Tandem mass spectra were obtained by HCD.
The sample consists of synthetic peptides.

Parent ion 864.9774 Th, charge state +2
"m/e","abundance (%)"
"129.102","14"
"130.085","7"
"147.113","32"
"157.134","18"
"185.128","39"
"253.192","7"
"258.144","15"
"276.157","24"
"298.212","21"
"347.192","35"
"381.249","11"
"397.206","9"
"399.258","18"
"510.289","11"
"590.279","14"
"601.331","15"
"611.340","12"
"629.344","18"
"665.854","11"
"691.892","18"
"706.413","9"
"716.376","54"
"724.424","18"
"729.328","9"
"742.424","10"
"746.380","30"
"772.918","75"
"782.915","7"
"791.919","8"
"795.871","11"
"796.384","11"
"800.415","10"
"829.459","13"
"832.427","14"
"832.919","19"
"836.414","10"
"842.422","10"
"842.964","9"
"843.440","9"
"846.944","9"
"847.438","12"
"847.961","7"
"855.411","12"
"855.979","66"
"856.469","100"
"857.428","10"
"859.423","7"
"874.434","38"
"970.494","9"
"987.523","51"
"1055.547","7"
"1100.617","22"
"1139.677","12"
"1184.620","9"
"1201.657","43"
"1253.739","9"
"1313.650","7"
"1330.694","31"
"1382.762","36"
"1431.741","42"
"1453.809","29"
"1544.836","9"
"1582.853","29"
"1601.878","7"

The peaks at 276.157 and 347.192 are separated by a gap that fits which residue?
Subtraction gives 71.035, which matches the residue mass of alanine (A) (71.037).

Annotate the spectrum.
147.113 y1 +K; 276.157 y2 +E; 347.192 y3 +A; 590.279 y5 +NE; 746.380 y6 +R; 874.434 y7 +Q; 987.523 y8 +L; 1100.617 y9 +L; 1201.657 y10 +T; 601.331 y10²⁺; 1330.694 y11 +E; 665.854 y11²⁺; 1431.741 y12 +T; 716.376 y12²⁺; 1544.836 y13 +L; 772.918 y13²⁺; 829.459 y14²⁺ +L; 185.128 b2 +AL; 298.212 b3 +L; 399.258 b4 +T; 629.344 b6 +ET; 742.424 b7 +L; 1139.677 b10 +LQR; 1382.762 b12 +NE; 691.892 b12²⁺; 1453.809 b13 +A; 1582.853 b14 +E; 791.919 b14²⁺; 129.102 y1-H2O; 130.085 y1-NH3; 258.144 y2-H2O; 970.494 y8-NH3; 1184.620 y10-NH3; 381.249 b4-H2O; 510.289 b5-H2O; 611.340 b6-H2O; 724.424 b7-H2O; 782.915 b14-H2O²⁺; 157.134 a2; 855.979 precursor-H2O²⁺; 856.469 precursor-NH3²⁺

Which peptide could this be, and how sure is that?
* ALLTETLLQRNEAEK | high, 99%

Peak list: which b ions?
b2, b3, b4, b6, b7, b10, b12, b13 and b14.

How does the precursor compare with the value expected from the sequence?
Against the calculated m/z of 864.9782, the error is -0.9 ppm.

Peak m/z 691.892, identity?
m/z 691.892 is due to b12²⁺, that is, the first 12 residues (ALLTETLLQRNE), charge 2+.